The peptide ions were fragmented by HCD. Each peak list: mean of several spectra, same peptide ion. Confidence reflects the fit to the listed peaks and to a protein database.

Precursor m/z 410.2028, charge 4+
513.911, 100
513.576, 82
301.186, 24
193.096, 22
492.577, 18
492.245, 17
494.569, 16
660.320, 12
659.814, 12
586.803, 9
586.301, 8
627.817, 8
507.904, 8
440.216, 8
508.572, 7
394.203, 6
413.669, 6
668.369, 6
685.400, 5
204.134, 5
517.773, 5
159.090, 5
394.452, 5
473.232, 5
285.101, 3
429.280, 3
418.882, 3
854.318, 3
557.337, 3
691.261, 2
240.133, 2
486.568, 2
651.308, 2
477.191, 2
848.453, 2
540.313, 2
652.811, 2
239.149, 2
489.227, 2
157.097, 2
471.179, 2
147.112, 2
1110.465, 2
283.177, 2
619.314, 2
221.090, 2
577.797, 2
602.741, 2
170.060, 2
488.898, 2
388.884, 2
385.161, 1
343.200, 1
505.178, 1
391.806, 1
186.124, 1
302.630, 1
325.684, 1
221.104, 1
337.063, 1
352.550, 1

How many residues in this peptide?
A total of 13 residues.

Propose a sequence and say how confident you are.
VGYM[+15.9949]HWYQQKPGK - 0.95

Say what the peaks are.
y1	147.112
y2	204.134
y3	301.186
y4	429.280
y5	557.337
y6	685.400
y6++	343.200
y7	848.453
y8++	517.773
y9++	586.301
y10++	659.814
y10+++	440.216
y11+++	494.569
y12+++	513.576
b2	157.097
b5++	302.630
y2-H2O	186.124
y3-H2O	283.177
y5-NH3	540.313
y6-NH3	668.369
y10-CH4SO++	627.817
y10-NH3++	651.308
precursor-CH4SO++++	394.203
internal GY-CO	193.096
internal GY	221.090
internal M[+15.9949]H	285.101
internal M[+15.9949]HW	471.179
internal GYM[+15.9949]H	505.178
Imm-W	159.090
precursor-CH4SO++++ M+1	394.452
y12+++ M+1	513.911
y9++ M+1	586.803
y10++ M+1	660.320

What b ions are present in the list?
b2 and b5.

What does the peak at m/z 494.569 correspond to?
The m/z 494.569 peak is y11+++, meaning the last 11 residues (YMHWYQQKPGK), charge 3+.

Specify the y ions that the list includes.
y1, y2, y3, y4, y5, y6, y7, y8, y9, y10, y11 and y12.